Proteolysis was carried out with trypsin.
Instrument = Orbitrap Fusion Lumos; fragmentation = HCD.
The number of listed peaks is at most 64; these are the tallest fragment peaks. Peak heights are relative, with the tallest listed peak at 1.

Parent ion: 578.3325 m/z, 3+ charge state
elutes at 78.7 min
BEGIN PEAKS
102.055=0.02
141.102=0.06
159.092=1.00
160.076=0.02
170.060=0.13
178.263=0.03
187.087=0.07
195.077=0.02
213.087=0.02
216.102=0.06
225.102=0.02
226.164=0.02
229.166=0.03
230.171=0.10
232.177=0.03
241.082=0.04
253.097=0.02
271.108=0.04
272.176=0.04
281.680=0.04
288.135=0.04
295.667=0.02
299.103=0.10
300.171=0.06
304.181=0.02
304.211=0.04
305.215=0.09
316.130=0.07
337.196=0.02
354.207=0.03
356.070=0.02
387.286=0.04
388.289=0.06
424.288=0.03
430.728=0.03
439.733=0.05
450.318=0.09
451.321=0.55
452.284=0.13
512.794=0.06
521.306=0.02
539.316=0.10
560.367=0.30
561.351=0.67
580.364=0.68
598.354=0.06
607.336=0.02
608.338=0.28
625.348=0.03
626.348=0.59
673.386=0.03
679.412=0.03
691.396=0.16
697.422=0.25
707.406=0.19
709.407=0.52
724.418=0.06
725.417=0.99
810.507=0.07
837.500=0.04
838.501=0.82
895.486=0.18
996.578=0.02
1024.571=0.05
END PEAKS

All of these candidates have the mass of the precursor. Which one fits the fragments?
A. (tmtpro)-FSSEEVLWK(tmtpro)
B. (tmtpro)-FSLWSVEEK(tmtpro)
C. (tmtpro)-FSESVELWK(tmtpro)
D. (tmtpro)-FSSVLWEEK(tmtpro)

(tmtpro)-FSSVLWEEK(tmtpro) (D).

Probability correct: 99%
Peak annotations:
imm E: 102.055
imm W: 159.092
y1²⁺: 226.164
internal-LW-CO: 272.176
y2-H2O²⁺: 281.680
internal-WE-CO: 288.135
internal-LW: 300.171
cleaved tag: 305.215
internal-WE: 316.130
a1: 424.288
y4-NH3²⁺: 439.733
y1: 451.321
b1: 452.284
b2-H2O: 521.306
b2: 539.316
y2: 580.364
a3: 598.354
b3-H2O: 608.338
b3: 626.348
y3-H2O: 691.396
a4: 697.422
b4-H2O: 707.406
y3: 709.407
b4: 725.417
a5: 810.507
b5: 838.501
y4: 895.486
b6: 1024.571